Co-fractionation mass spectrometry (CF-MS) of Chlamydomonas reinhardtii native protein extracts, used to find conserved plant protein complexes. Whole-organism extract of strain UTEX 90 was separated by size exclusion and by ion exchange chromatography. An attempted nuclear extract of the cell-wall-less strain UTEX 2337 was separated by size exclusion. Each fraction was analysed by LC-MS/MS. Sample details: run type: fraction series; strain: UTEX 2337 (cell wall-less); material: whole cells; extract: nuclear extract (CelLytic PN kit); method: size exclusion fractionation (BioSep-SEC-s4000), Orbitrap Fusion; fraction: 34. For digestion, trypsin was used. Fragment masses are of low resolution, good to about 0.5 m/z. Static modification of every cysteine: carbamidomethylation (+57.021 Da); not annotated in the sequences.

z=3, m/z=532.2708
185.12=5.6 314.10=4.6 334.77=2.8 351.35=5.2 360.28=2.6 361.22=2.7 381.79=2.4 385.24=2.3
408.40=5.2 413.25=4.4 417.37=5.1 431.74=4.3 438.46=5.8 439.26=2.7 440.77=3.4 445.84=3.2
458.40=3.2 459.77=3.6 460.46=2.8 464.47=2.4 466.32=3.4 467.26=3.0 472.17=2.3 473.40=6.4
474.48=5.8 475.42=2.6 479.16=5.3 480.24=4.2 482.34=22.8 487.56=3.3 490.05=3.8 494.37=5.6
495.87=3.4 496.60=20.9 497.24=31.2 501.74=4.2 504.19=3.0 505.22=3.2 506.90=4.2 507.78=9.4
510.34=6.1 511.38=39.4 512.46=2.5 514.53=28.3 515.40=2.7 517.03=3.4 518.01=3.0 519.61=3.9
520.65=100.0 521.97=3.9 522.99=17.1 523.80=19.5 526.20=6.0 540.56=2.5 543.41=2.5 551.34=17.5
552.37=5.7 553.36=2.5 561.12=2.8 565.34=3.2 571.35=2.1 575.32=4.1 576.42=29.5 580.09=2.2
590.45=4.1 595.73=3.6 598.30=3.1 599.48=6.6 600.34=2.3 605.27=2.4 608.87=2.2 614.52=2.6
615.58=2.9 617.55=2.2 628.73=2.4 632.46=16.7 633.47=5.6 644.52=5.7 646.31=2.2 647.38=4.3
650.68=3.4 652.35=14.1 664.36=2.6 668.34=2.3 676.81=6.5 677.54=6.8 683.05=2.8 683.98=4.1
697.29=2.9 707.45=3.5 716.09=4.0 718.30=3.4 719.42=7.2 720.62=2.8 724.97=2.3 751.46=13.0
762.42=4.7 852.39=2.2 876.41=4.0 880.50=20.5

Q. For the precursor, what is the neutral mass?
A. Neutral mass = 3 × (m/z − 1.00728) = 1593.791 Da.

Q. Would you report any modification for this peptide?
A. No modification to report.

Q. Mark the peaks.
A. b8 2+ = 482.34, y6 = 632.46, y7 = 719.42, y6 iso1 = 633.47, b6 = 762.42, b5 = 647.38, b7 = 876.41, y7 iso1 = 720.62, y3 = 361.22

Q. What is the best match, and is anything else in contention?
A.
1) RLFDDDNSGTITIK - almost certain

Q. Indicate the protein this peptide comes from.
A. Caltractin (P05434), residues 108 to 121.

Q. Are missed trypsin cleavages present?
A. After R1; 1 in total.